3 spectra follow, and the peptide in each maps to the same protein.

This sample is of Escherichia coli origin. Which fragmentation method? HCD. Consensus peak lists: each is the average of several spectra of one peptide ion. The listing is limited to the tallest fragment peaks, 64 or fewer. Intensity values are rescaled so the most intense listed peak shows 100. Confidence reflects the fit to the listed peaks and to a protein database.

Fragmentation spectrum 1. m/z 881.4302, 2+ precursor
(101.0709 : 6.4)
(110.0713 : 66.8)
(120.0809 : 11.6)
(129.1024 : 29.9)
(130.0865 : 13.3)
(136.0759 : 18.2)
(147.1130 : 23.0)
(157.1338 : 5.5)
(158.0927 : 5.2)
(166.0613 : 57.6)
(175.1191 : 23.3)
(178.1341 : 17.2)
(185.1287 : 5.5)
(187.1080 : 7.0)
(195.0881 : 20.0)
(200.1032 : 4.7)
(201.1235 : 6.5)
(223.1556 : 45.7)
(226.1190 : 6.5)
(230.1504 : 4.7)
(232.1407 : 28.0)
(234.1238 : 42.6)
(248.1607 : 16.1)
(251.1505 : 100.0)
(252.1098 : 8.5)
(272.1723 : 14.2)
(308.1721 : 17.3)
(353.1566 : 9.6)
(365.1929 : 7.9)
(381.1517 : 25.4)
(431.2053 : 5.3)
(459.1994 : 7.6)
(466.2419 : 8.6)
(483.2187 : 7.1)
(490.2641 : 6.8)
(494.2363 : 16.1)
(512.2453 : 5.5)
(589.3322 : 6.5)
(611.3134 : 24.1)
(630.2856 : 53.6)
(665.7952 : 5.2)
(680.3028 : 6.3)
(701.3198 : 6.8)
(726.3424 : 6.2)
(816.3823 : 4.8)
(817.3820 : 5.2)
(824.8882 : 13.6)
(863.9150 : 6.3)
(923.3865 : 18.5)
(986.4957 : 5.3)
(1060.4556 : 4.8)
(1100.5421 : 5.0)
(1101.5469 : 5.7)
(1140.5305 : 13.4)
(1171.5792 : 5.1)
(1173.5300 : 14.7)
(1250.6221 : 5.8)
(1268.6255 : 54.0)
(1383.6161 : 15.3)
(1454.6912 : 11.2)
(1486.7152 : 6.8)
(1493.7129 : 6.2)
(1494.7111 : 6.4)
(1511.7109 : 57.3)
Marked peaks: 147.11 is y1, 248.16 is y2, 490.26 is y6, 589.33 is y7, 726.34 is y8, 986.50 is y10, 1100.54 is y11, 1171.58 is y12, 1268.63 is y13, 1454.69 is y15, 1511.71 is y16, 824.89 is y17²⁺, 251.15 is b2, 308.17 is b3, 365.19 is b4, 494.24 is b5, 1173.53 is b11, 129.10 is y1-H2O, 130.09 is y1-NH3, 230.15 is y2-H2O, 1250.62 is y13-H2O, 1493.71 is y16-H2O, 816.38 is y17-NH3²⁺, 223.16 is a2, 466.24 is a5, 195.09 is internal HG, 252.11 is internal HGG, 381.15 is internal HGGE, 680.30 is internal PANFLD(+21.98), 110.07 is imm(H), 120.08 is imm(F), 1101.55 is y11 13C, 1494.71 is y16-H2O 13C
Shortlist:
- LHGGEPANFLDVGGGATK and a sodium ion in place of a proton (+21.982 Da), position not fixed by the fragments: 0.99

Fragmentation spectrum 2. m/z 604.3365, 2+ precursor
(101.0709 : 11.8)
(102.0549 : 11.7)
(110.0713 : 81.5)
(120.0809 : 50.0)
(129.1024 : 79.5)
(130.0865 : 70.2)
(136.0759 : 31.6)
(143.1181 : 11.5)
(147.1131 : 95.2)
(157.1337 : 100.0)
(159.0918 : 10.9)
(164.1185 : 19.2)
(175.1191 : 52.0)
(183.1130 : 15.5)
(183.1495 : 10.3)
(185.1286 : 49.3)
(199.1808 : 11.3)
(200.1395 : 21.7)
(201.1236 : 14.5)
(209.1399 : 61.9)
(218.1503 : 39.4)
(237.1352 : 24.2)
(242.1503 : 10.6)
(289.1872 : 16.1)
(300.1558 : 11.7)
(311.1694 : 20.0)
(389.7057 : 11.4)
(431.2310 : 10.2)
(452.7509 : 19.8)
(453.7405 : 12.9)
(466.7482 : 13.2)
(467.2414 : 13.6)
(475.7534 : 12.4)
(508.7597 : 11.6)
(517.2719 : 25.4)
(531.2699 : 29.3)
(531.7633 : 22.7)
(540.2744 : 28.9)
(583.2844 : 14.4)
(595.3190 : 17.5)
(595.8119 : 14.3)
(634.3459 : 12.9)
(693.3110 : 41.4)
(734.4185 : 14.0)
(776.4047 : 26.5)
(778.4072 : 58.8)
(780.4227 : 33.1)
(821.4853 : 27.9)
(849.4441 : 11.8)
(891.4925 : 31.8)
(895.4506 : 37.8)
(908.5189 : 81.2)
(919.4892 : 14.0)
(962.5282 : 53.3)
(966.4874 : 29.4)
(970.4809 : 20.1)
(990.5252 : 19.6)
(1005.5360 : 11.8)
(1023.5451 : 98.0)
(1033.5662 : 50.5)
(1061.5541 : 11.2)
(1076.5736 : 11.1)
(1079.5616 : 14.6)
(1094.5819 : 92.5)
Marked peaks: 147.11 is y1, 218.15 is y2, 289.19 is y3, 1023.55 is y10, 1094.58 is y11, 185.13 is b2, 919.49 is b9, 990.53 is b10, 1061.55 is b11, 129.10 is y1-H2O, 130.09 is y1-NH3, 200.14 is y2-H2O, 201.12 is y2-NH3, 1005.54 is y10-H2O, 1076.57 is y11-H2O, 157.13 is a2, 891.49 is a9, 962.53 is a10, 1033.57 is a11
Shortlist:
- LADSGLNIIAAK + a sodium ion in place of a proton (+21.982 Da) (site open): 0.99

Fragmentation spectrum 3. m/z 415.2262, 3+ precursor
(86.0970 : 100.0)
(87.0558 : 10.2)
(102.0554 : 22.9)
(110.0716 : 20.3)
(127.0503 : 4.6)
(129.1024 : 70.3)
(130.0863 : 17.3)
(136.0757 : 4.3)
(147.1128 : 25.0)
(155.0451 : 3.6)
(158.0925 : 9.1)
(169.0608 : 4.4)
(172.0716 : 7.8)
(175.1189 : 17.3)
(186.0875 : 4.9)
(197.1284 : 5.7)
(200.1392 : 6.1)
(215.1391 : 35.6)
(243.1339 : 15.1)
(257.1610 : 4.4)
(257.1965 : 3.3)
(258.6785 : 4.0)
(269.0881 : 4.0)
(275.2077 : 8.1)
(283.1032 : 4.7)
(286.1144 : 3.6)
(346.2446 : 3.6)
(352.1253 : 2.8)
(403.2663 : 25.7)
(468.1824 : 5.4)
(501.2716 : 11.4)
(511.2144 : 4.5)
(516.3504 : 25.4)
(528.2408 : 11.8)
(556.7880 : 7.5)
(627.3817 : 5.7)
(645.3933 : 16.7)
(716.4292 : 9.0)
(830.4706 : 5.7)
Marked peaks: 147.11 is y1, 275.21 is y2, 346.24 is y3, 403.27 is y4, 516.35 is y5, 258.68 is y5²⁺, 645.39 is y6, 716.43 is y7, 830.47 is y8, 501.27 is y10²⁺, 243.13 is b2, 528.24 is b5, 129.10 is y1-H2O, 130.09 is y1-NH3, 257.20 is y2-H2O, 627.38 is y6-H2O, 556.79 is y11-H2O²⁺, 511.21 is b5-NH3, 215.14 is a2, 158.09 is internal NA-CO, 172.07 is internal GN, 186.09 is internal NA, 200.14 is internal AK, 257.16 is internal GAK, 286.11 is internal GNN, 86.10 is imm(L/I), 87.06 is imm(N), 102.06 is imm(E)
Shortlist:
- LEGNNAELGAKK: 0.99

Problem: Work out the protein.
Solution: Succinate--CoA ligase [ADP-forming] subunit beta (sucC, P0A836).

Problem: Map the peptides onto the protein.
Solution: LHGGEPANFLDVGGGATK (278-295), LEGNNAELGAKK (349-360), LADSGLNIIAAK (361-372).

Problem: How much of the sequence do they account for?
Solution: Coverage = 42/388 residues = 11%.